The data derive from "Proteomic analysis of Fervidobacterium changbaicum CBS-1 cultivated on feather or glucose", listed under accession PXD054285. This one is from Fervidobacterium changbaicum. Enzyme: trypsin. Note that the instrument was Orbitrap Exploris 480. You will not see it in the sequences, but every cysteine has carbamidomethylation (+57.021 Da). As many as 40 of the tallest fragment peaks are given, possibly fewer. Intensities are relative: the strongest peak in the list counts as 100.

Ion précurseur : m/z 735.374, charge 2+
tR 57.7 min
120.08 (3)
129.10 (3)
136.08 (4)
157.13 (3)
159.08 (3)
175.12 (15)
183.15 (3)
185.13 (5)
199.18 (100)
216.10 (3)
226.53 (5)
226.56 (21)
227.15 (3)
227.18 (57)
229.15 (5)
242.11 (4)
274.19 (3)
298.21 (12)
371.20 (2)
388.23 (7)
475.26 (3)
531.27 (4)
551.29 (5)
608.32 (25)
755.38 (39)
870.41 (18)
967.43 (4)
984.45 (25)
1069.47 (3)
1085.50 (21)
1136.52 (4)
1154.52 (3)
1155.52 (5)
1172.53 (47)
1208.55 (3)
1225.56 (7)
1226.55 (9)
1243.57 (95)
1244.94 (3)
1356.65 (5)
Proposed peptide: IIASTNDFGYNVR
Confidence: confident
Intensity explained: 88% | Cleavages seen: 12 of 12 | Organism: Fervidobacterium changbaicum | Observed mass: 1468.733 Da | Order not fixed by the main ion series: none
What each peak is:
175.12 y1 +R
274.19 y2 +V
388.23 y3 +N
551.29 y4 +Y
608.32 y5 +G
755.38 y6 +F
870.41 y7 +D
984.45 y8 +N
1085.50 y9 +T
1172.53 y10 +S
1243.57 y11 +A
1356.65 y12 +I
227.18 b2 +II
298.21 b3 +A
371.20 y3-NH3
967.43 y8-NH3
1154.52 y10-H2O
1225.56 y11-H2O
199.18 a2
157.13 internal-IA-CO
159.08 internal-AS
185.13 internal-IA
216.10 internal-TN
120.08 imm(F)
136.08 imm(Y)
1226.55 y11-H2O M+1